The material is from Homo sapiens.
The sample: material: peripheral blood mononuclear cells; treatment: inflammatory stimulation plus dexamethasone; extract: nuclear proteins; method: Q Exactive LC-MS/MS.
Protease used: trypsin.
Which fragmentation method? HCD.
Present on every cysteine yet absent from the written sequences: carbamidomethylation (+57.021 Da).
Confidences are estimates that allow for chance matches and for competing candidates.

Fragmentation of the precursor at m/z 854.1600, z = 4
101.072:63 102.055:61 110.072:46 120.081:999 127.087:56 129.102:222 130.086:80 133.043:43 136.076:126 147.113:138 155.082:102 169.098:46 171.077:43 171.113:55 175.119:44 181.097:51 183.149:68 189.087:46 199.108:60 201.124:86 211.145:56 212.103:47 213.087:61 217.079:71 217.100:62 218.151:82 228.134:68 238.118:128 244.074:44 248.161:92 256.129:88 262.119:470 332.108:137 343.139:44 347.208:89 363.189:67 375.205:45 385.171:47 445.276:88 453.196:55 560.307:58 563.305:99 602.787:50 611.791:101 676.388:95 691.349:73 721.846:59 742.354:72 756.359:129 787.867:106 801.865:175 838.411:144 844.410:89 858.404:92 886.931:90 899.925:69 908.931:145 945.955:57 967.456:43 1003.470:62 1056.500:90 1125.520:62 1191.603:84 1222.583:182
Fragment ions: y1 +K at 147.11 | y2 +A at 218.15 | y4 +NL at 445.28 | y5 +D at 560.31 | y6 +M at 691.35 | y7 +F at 838.41 | y8 +E at 967.46 | y10 +GT at 1125.52 | y11 +P at 1222.58 | y11^2 at 611.79 | b3 +GGF at 262.12 | b4 +L at 375.21 | b16^2 at 908.93 | y1-H2O at 129.10 | y1-NH3 at 130.09 | y2-NH3 at 201.12 | y11-H2O^2 at 602.79 | b16-H2O^2 at 899.93 | a4 at 347.21 | int(PG-CO) at 127.09 | int(PG) at 155.08 | int(TP-CO) at 171.11 | int(TP-H2O) at 181.10 | int(LP-CO) at 183.15 | int(TP) at 199.11 | int(LP) at 211.15 | int(NL) at 228.13 | int(TPG-H2O) at 238.12 | int(TPG) at 256.13 | int(PGTE) at 385.17 | int(PPEE) at 453.20 | imm. E at 102.06 | imm. F at 120.08 | imm. C(cam) at 133.04
Putative peptide: GGFLPPEEIKERFDSNCITPGTEFMDNLAK as its M+1 isotope
Probability correct: 80%
Other possibilities: GGFLPPEEIKERFDSN[+0.9840]CITPGTEFMDNLAK [5%]
A deamidated peptide is hard to tell from a heavier isotope of the unmodified one.
Source protein: 5'-3' exoribonuclease 2 (XRN2, Q9H0D6) | Protein positions: 143-172 | Species: Homo sapiens